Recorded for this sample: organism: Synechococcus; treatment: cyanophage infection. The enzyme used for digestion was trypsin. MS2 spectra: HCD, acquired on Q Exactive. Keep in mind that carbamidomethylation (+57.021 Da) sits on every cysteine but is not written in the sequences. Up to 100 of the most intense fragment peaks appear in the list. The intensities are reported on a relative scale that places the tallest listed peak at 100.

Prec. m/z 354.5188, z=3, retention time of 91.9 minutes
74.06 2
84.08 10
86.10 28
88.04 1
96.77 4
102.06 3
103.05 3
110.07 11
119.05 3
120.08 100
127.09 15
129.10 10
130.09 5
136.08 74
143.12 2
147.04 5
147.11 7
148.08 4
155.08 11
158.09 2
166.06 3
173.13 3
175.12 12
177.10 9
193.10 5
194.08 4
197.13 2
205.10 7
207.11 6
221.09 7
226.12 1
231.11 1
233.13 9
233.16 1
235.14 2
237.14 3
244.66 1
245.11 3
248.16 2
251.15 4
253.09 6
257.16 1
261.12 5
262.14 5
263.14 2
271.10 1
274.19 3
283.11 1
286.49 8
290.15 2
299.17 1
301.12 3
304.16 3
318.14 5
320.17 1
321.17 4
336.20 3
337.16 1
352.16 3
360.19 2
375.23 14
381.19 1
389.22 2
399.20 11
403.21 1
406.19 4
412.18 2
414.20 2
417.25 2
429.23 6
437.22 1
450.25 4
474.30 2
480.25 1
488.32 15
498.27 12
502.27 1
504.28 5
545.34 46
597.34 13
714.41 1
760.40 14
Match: FGPYVVHDK (confident, 99%)
PTMs: none
Formula: C51H72N12O13
Calculated monoisotopic mass: 1060.5342 Da
Precursor error: +0.4 ppm
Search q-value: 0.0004
Neutral mass: 1060.535 Da
Order not fixed by the main ion series: F1-G2
Marked peaks: 74.06 -> y1++ | 84.08 -> immonium K-NH3 | 88.04 -> immonium D | 110.07 -> immonium H | 120.08 -> immonium F | 127.09 -> internal-GP-CO | 129.10 -> y1-H2O | 130.09 -> y1-NH3 | 136.08 -> immonium Y | 147.11 -> y1 | 155.08 -> internal-GP | 177.10 -> a2 | 205.10 -> b2 | 233.13 -> internal-PY-CO | 235.14 -> internal-YV-CO | 237.14 -> internal-VH | 245.11 -> y2-NH3 | 253.09 -> internal-HD | 261.12 -> internal-PY | 262.14 -> y2 | 263.14 -> internal-YV | 286.49 -> y7+++ | 299.17 -> y5++ | 318.14 -> internal-GPY | 336.20 -> internal-VVH | 352.16 -> internal-VHD | 360.19 -> internal-PYV | 381.19 -> y3-H2O | 399.20 -> y3 | 429.23 -> y7++ | 498.27 -> y4 | 597.34 -> y5 | 760.40 -> y6